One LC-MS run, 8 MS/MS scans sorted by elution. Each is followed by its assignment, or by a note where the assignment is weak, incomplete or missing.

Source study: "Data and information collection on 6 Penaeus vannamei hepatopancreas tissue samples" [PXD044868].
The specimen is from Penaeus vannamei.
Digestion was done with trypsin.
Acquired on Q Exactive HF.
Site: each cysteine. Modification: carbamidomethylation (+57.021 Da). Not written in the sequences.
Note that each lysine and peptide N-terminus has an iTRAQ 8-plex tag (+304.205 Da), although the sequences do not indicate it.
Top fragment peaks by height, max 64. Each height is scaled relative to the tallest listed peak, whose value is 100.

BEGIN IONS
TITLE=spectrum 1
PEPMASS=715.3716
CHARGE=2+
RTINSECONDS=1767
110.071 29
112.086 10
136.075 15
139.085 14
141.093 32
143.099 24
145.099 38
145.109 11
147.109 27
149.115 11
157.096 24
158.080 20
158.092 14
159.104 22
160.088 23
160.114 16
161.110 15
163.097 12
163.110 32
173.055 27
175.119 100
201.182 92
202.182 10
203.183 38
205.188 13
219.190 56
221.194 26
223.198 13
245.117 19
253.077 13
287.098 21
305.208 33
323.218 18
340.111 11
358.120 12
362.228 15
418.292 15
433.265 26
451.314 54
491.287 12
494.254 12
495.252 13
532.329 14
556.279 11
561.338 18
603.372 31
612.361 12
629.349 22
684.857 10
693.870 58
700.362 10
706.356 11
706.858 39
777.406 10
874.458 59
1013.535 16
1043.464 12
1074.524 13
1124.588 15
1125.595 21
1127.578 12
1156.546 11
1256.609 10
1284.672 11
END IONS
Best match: none found

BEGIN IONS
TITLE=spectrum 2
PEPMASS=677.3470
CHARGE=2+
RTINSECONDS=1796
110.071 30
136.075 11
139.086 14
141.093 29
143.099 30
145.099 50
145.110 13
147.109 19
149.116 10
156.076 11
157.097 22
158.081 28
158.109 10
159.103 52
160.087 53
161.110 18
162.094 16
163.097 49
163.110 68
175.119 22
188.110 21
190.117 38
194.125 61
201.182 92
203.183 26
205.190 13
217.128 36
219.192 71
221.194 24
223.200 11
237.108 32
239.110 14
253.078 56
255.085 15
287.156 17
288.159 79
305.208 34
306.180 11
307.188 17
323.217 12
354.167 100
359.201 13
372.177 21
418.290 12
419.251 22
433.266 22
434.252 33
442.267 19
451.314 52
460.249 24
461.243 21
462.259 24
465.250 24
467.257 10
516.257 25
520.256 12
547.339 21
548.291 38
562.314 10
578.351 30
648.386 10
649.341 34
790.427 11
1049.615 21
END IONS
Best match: unidentified

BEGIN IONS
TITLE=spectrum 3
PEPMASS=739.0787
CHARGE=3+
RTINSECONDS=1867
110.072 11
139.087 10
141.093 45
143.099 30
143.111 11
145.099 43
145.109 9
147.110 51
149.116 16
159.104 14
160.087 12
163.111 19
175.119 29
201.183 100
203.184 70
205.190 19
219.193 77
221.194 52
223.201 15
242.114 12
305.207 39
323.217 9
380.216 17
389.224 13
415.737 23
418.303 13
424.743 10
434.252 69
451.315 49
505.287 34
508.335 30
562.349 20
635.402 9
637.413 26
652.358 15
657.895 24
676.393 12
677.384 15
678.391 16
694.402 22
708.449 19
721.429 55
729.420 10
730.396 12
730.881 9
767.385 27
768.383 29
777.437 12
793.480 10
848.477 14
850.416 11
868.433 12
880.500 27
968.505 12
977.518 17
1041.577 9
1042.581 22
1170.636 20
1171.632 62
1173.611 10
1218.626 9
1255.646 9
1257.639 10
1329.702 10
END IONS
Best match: SAVNTAESATVSVNEK
Certainty: high, 90%
Other contenders: -
Mods: only the fixed ones
Formula: C79[13C]14H159N25[15N]2O34
Precursor mass error: +8.5 ppm
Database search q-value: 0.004
Protein: Uncharacterized protein (C7M84_010012, A0A3R7QLY7)
Species: Penaeus vannamei
Order not fixed by the main ion series: S1-V3, S8-V11, N14-E15
Labelled peaks: 451.32 y1 | 694.40 y3 | 793.48 y4 | 880.50 y5 | 562.35 b3 | 676.39 b4 | 777.44 b5 | 848.48 b6 | 977.52 b7 | 677.38 y3-NH3 | 1218.63 b10-H2O
Likely co-fragmented peptide: EAFDTVGK (2+, m/z 737.92): 508.34 y2 | 652.36 b3 | 708.45 y4 | 767.39 b4 | 868.43 b5

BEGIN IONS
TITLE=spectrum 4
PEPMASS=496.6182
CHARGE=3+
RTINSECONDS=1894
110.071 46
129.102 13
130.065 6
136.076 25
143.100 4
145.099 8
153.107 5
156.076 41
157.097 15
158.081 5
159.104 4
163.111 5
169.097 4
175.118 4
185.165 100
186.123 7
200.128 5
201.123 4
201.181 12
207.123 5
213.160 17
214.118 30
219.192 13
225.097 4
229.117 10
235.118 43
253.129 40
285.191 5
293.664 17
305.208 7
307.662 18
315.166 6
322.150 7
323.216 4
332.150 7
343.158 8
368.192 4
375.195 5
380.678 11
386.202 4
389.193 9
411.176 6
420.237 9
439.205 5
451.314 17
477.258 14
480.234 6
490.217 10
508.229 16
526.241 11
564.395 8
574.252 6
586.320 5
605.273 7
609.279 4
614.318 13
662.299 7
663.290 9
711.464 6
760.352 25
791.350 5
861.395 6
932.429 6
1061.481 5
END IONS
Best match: DGHYFLK
Certainty: high, 85%
Other contenders: anything else (very low, 15%)
Mods: only the fixed ones
Formula: C56[13C]14H106N16[15N]2O17
Precursor mass error: -4.4 ppm
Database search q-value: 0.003
Protein: Disks large-associated protein 1 (C7M84_001780, A0A3R7MD98)
Species: Penaeus vannamei
Order not fixed by the main ion series: none
Labelled peaks: 451.31 y1 | 564.40 y2 | 711.46 y3 | 420.24 b1 | 477.26 b2 | 614.32 b3 | 307.66 b3^2 | 389.19 b4^2 | 586.32 a3 | 110.07 imm(H) | 136.08 imm(Y) | 305.21 whole tag

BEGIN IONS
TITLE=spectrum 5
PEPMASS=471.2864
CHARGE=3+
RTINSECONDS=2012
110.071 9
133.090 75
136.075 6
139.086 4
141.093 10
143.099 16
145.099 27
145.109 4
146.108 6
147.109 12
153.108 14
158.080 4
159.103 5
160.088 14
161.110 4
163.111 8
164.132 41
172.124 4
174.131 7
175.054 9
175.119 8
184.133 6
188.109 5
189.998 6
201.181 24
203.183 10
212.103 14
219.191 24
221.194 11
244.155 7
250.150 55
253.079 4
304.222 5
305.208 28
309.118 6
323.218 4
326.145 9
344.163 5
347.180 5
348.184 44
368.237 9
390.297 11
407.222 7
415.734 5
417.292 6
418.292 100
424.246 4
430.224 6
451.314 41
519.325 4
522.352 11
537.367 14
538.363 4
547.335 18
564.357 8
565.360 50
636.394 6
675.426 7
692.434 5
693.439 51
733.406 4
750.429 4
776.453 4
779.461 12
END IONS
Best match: LFPNNAK
Certainty: high, 95%
Other contenders: -
Mods: only the fixed ones
Formula: C51[13C]14H106N16[15N]2O16
Precursor mass error: -5.0 ppm
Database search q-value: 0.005
Order not fixed by the main ion series: none
Labelled peaks: 451.31 y1 | 522.35 y2 | 636.39 y3 | 750.43 y4 | 424.25 y5^2 | 418.29 b1 | 565.36 b2 | 776.45 b4 | 733.41 y4-NH3 | 415.73 y5-NH3^2 | 390.30 a1 | 537.37 a2 | 326.15 internal-PNN | 305.21 whole tag

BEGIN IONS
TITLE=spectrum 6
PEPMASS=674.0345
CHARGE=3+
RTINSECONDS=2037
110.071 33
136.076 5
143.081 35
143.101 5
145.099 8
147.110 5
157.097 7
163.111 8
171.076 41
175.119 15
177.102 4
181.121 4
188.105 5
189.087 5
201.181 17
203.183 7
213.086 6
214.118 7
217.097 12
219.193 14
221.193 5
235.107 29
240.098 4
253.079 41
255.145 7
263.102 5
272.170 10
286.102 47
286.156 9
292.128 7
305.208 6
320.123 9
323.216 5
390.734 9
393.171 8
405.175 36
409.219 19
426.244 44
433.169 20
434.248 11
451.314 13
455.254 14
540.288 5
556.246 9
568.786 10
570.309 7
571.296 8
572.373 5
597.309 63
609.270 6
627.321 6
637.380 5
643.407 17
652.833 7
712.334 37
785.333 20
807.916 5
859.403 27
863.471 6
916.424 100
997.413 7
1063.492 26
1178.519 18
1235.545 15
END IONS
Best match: GPLAHEFTPDEAK
Certainty: low, 45%
Other contenders: anything else (low, 55%)
Labelled peaks: 451.31 y1 | 863.47 y5 | 572.37 b3 | 643.41 b4 | 390.73 b5^2 | 455.25 b6^2 | 570.31 b8-H2O^2 | 110.07 imm(H) | 305.21 whole tag

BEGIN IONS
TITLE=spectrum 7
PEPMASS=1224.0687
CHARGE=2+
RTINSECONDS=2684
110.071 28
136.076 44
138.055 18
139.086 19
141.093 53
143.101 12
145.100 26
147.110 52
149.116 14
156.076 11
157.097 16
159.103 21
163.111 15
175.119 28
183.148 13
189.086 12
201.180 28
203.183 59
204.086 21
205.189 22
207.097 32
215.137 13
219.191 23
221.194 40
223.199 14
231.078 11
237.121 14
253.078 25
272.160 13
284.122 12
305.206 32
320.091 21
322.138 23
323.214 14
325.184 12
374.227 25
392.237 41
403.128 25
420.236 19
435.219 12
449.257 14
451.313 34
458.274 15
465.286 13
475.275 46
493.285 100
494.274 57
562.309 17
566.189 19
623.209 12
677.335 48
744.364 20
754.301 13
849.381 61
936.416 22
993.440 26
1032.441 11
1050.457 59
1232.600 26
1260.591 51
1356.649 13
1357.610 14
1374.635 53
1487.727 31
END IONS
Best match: unassigned

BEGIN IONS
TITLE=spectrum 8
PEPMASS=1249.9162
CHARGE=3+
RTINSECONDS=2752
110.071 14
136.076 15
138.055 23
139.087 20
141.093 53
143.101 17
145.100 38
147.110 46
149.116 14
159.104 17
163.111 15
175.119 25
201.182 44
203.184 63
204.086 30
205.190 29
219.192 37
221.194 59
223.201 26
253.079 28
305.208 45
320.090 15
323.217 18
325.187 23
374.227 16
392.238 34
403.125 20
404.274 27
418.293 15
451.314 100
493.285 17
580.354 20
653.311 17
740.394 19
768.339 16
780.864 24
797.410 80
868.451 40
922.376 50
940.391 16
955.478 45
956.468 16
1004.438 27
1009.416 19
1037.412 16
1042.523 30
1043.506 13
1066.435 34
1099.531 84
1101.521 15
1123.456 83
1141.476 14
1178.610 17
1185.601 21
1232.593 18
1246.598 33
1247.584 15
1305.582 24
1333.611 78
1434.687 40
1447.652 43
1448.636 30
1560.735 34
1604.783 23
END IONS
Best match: STCNGDSGGPLNLNGMTYGITSFGSSAGCEK
Certainty: very high, 99%
Other contenders: -
Mods: only the fixed ones
Formula: C141[13C]14H247N43[15N]2O56S3
Precursor mass error: -4.5 ppm
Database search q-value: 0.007
Order not fixed by the main ion series: N4-Y18, G19-I20
Labelled peaks: 451.31 y1 | 580.35 y2 | 740.39 y3 | 797.41 y4 | 868.45 y5 | 955.48 y6 | 1042.52 y7 | 1099.53 y8 | 1246.60 y9 | 1333.61 y10 | 1434.69 y11 | 1604.78 y13 | 392.24 b1 | 493.29 b2 | 653.31 b3 | 1247.58 y21-NH3^2 | 922.38 b6-NH3 | 1009.42 b7-NH3 | 1066.44 b8-NH3 | 1123.46 b9-NH3 | 1447.65 b12-NH3 | 1560.74 b13-NH3 | 325.19 internal-PLN | 136.08 imm(Y)